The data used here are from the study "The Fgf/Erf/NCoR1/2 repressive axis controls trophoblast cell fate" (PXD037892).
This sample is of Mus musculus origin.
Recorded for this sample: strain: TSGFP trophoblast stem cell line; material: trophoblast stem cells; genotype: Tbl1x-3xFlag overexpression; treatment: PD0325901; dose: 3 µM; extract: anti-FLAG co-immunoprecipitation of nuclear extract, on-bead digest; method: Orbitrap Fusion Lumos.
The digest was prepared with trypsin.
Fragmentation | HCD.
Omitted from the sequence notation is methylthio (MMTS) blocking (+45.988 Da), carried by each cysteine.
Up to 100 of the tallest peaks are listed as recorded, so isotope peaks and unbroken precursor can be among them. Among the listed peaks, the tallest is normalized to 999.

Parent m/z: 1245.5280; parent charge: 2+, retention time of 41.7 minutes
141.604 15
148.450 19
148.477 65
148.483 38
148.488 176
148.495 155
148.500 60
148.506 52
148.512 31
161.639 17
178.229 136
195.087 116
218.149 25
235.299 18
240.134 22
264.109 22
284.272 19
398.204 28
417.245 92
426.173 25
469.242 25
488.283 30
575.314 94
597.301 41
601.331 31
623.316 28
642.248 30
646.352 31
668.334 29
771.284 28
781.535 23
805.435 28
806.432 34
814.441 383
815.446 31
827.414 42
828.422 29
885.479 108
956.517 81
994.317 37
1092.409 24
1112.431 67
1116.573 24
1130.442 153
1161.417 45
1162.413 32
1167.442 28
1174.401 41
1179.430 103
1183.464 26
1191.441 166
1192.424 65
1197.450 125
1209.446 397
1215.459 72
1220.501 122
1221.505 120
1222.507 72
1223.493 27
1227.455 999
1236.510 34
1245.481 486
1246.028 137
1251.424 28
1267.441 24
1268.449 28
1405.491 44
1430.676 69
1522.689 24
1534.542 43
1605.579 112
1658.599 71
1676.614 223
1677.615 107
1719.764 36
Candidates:
- GHSGSSEESSDSEEEAAPAASAAQAK (confidence 99%)
Modified residues: none | Monoisotopic mass: 2489.0426 Da | Share of listed intensity explained: 29% | Bonds covered: 14 of 25 | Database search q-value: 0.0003 | Taxon: Mus musculus | Stretches of unproven order: G1-H2, S3-S5, S6-E7, S9-D11, S12-E14, P18-A19, A23-Q24, A25-K26
Annotation:
195.087 b2
218.149 y2
240.134 int. AAP
264.109 b3-H2O
398.204 int. PAASA
417.245 y4
426.173 b5
469.242 int. PAASAA
488.283 y5
575.314 y6
642.248 b7
646.352 y7
771.284 b8
814.441 y9
815.446 y9 isotope
885.479 y10
956.517 y11
1405.491 b14
1430.676 y15
1534.542 b15
1605.579 b16
1658.599 b17-H2O
1676.614 b17
1677.615 b17 isotope
1719.764 y18